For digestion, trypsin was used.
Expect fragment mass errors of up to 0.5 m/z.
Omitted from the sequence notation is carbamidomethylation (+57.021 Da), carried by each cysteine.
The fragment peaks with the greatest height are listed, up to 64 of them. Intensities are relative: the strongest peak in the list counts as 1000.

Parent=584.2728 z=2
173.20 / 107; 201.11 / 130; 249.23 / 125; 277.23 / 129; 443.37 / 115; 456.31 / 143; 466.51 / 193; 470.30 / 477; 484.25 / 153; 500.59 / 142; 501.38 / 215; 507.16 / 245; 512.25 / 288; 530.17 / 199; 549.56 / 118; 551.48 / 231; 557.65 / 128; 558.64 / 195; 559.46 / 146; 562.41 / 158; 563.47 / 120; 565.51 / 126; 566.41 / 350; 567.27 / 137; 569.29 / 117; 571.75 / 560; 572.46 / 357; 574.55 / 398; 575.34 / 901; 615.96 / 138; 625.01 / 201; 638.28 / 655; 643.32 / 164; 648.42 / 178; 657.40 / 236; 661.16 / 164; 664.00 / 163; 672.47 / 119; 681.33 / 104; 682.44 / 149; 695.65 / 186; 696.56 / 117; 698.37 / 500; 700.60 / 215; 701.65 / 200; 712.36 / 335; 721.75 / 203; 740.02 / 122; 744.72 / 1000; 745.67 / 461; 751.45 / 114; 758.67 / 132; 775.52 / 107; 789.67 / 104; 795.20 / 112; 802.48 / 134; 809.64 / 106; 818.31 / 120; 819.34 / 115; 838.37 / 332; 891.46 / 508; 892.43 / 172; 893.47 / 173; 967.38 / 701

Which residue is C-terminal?
Lysine (K)

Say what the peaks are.
| m/z | ion |
|---|---|
| 507.16 | y4+ |
| 638.28 | y5+ |
| 751.45 | y6+ |
| 838.37 | y7+ |
| 967.38 | y8+ |
| 484.25 | y8++ |
| 201.11 | b2+ |
| 530.17 | b5+ |
| 512.25 | b5-H2O+ |
| 643.32 | b6-H2O+ |
| 575.34 | p-H2O++ |

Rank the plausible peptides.
SIESIMDMNK
Probability: 99%